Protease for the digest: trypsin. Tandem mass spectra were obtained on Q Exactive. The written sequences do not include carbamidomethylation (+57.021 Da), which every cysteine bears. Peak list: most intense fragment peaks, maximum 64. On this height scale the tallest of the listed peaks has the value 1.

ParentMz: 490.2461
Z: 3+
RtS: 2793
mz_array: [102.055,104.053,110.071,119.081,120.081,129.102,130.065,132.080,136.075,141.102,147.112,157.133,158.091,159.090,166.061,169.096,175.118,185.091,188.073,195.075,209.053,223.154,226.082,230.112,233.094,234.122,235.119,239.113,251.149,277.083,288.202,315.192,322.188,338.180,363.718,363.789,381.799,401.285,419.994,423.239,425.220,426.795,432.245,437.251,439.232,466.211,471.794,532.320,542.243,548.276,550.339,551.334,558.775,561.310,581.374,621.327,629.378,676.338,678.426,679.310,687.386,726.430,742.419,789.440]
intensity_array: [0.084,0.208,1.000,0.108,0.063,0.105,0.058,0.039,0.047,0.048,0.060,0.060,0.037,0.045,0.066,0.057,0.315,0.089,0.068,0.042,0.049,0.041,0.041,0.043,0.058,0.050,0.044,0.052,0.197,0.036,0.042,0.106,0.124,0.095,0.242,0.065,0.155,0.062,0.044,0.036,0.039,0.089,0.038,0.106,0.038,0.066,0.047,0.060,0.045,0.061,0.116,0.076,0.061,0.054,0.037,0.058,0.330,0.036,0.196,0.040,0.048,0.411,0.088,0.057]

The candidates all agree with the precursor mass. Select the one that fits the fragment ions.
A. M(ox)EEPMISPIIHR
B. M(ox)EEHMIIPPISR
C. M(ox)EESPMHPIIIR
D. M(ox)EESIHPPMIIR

M(ox)EESIHPPMIIR, option D. The matched b and y ions number 2 for A, 2 for B, 4 for C and 10 for D.

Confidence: 99%
Ion assignments:
ion	m/z
y1	175.118
y2	288.202
y3	401.285
y4	532.320
y5	629.378
y5^2+	315.192
y6	726.430
y6^2+	363.718
y7^2+	432.245
b2	277.083
y1-NH3	158.091
b5-CH4SO	542.243
int. IH-CO	223.154
int. HP	235.119
int. IH	251.149
int. SIH	338.180
int. PPMI	439.232
imm. E	102.055
imm. M	104.053
imm. H	110.071